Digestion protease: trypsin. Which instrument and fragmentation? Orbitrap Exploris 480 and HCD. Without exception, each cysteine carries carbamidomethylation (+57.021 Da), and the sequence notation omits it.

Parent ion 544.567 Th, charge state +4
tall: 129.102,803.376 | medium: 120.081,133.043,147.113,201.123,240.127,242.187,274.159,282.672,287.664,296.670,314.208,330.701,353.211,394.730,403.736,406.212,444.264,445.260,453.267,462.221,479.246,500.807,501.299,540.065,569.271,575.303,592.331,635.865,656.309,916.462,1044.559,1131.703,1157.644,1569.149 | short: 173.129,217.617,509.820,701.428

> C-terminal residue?
K, that is, lysine.

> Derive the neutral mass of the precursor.
Using (m/z − 1.00728) × 4, the mass is 2174.239 Da.

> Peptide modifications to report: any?
None.

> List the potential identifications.
QGRHLLTVLLKLFSYCVK
P(correct): 99%
Other candidates: none

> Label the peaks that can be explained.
{"immonium F": 120.081, "y1-H2O+": 129.102, "immonium C(cam)": 133.043, "y1+": 147.113, "internal TV-CO": 173.129, "internal TV": 201.123, "b4++": 240.127, "internal LK": 242.187, "b5-H2O++": 287.664, "b5++": 296.670, "internal LTV": 314.208, "b6++": 353.211, "b7-H2O++": 394.730, "b7++": 403.736, "y3+": 406.212, "b8-H2O++": 444.264, "b8++": 453.267, "b4-NH3+": 462.221, "b4+": 479.246, "b9-H2O++": 500.807, "b9-NH3++": 501.299, "precursor-H2O++++": 540.065, "y4+": 569.271, "b5-NH3+": 575.303, "b5+": 592.331, "y10++": 635.865, "y5+": 656.309, "y6+": 803.376, "y7+": 916.462, "y8+": 1044.559, "b10+": 1131.703, "y9+": 1157.644}